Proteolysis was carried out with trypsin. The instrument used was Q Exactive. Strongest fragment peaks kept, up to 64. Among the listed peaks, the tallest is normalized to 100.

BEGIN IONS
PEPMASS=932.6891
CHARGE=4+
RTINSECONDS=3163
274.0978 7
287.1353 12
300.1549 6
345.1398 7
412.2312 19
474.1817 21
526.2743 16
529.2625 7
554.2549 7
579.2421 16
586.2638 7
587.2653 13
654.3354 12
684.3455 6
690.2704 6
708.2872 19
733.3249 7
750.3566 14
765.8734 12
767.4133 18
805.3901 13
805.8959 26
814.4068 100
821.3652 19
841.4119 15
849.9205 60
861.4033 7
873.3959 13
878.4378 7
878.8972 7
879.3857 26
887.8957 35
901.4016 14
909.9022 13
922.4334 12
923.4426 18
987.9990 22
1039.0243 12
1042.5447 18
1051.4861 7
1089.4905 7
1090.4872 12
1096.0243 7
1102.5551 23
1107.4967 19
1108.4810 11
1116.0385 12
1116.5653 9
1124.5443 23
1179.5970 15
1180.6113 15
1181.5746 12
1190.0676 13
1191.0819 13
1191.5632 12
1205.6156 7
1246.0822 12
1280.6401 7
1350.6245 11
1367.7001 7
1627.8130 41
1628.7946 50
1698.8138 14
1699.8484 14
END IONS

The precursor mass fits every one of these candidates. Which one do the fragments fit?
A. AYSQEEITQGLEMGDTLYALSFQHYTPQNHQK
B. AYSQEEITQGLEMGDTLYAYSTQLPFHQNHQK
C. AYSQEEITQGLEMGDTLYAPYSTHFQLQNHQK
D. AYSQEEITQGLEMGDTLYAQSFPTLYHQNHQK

Choose C, AYSQEEITQGLEMGDTLYAPYSTHFQLQNHQK.

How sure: very strong
Peaks accounted for:
| m/z | ion |
|---|---|
| 287.14 | int(TQG) |
| 300.15 | int(GLE) |
| 345.14 | int(SQE) |
| 412.23 | y3 |
| 474.18 | int(SQEE) |
| 526.27 | y4 |
| 579.24 | b5 |
| 586.26 | int(PYSTH) |
| 654.34 | y5 |
| 684.35 | y11(2+) |
| 690.27 | b6-H2O |
| 708.29 | b6 |
| 765.87 | y12(2+) |
| 767.41 | y6 |
| 805.39 | y13-H2O(2+) |
| 805.90 | y13-NH3(2+) |
| 814.41 | y13(2+) |
| 821.37 | b7 |
| 841.41 | y14-NH3(2+) |
| 849.92 | y14(2+) |
| 878.44 | y7-NH3 |
| 922.43 | b8 |
| 988.00 | y16(2+) |
| 1042.54 | y8 |
| 1089.49 | b10-H2O |
| 1090.49 | b10-NH3 |
| 1096.02 | y18(2+) |
| 1107.50 | b10 |
| 1116.04 | y19-NH3(2+) |
| 1124.54 | y19(2+) |
| 1179.60 | y9 |
| 1190.07 | y20(2+) |
| 1246.08 | y21-NH3(2+) |
| 1280.64 | y10 |
| 1367.70 | y11 |
| 1627.81 | y13 |
| 1698.81 | y14 |